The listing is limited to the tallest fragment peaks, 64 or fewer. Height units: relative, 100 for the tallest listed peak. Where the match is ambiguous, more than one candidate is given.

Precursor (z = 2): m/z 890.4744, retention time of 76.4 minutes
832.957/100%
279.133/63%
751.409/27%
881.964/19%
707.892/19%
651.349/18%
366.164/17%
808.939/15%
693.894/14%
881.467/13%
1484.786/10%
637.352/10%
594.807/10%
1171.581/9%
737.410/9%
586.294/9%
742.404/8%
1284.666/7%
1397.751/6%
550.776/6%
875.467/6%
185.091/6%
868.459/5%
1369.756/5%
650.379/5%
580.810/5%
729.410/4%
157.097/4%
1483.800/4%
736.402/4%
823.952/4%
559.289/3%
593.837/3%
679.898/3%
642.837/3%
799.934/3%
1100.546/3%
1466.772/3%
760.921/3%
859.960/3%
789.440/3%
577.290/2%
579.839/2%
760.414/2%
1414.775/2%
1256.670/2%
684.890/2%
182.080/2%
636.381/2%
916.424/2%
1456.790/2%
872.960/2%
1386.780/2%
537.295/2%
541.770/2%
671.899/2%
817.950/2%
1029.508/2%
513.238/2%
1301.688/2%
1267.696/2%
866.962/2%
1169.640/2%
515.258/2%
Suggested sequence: DSGPRRYTIAALLSPY, 99%
Modified residues: none
Theoretical neutral mass: 1778.9315 Da
Precursor error: +1.5 ppm
Matched intensity: 76%
Backbone bonds with an ion: 9 of 15
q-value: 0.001
Taxon: Homo sapiens
Fragment annotation: {"157.097": "internal SP-CO", "182.080": "y_1", "185.091": "internal SP", "279.133": "y_2", "366.164": "y_3", "513.238": "b_5", "515.258": "b_9-NH3^2+", "550.776": "b_10-NH3^2+", "559.289": "b_10^2+", "586.294": "b_11-NH3^2+", "594.807": "b_11^2+", "642.837": "b_12-NH3^2+", "651.349": "b_12^2+", "707.892": "b_13^2+", "742.404": "b_14-H2O^2+", "751.409": "b_14^2+", "789.440": "y_14^2+", "799.934": "b_15^2+", "823.952": "y_15-H2O^2+", "832.957": "y_15^2+", "881.467": "precursor-H2O^2+", "881.964": "precursor-NH3^2+", "916.424": "b_8-NH3", "1029.508": "b_9-NH3", "1100.546": "b_10-NH3", "1171.581": "b_11-NH3", "1267.696": "y_11", "1284.666": "b_12-NH3", "1301.688": "b_12", "1386.780": "a_13", "1397.751": "b_13-NH3", "1414.775": "b_13", "1483.800": "b_14-H2O", "1484.786": "b_14-NH3"}

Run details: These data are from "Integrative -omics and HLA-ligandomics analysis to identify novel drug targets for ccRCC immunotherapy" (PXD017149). Source species: Homo sapiens. Recorded for this sample: material: tumor tissue; clinical group: clear cell renal cell carcinoma; extract: HLA class II peptides (Tü39 and L243 immunoprecipitation). Digestion: none; peptides measured without protease treatment. Instrument and fragmentation method: LTQ Orbitrap, HCD.